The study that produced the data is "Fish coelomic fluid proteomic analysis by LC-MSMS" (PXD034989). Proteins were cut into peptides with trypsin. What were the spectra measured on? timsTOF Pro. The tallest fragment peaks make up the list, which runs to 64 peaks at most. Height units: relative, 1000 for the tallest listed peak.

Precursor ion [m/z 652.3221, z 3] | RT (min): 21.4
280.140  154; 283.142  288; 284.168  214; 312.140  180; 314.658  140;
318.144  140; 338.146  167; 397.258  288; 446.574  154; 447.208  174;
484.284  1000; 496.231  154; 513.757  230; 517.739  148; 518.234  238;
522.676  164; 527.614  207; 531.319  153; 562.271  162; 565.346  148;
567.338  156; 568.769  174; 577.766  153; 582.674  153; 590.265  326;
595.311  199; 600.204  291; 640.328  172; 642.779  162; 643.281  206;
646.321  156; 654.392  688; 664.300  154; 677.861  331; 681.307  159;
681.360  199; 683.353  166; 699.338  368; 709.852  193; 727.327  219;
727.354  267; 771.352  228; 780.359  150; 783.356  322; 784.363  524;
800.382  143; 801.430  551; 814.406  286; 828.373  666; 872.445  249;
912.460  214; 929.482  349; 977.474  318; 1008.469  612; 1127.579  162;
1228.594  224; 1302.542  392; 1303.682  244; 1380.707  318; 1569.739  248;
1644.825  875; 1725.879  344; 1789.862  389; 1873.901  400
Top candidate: FYAHAHTPTQM[Oxidation]AVSLHK [99%]
PTMs: oxidation on M11 | Formula: C88H131N25O24S | Error: -3.8 ppm | Cleavages seen: 10 of 16 | Order not fixed by the main ion series: F1-Y2, A3-A5, P8-T9, A12-V13, H16-K17
Annotation: {"AHA internal": 280.14, "a2": 283.14, "y2": 284.17, "M[Oxidation]AV internal": 318.14, "y3": 397.26, "HAHT internal": 447.21, "y4": 484.28, "a5": 562.27, "y5-H2O": 565.35, "b10-H2O 2+": 568.77, "b10 2+": 577.77, "b5": 590.27, "b11-NH3 2+": 642.78, "b11-NH3 2+ M+1": 643.28, "precursor-H2O 3+": 646.32, "y6": 654.39, "y12 2+": 683.35, "y13-H2O 2+": 709.85, "b6": 727.33, "b14-NH3 2+": 771.35, "a7": 800.38, "y7": 801.43, "y15-NH3 2+": 814.41, "b7": 828.37, "y8-NH3": 912.46, "y8": 929.48, "b9-H2O": 1008.47, "y10": 1127.58, "y15": 1644.83, "y16-H2O": 1789.86}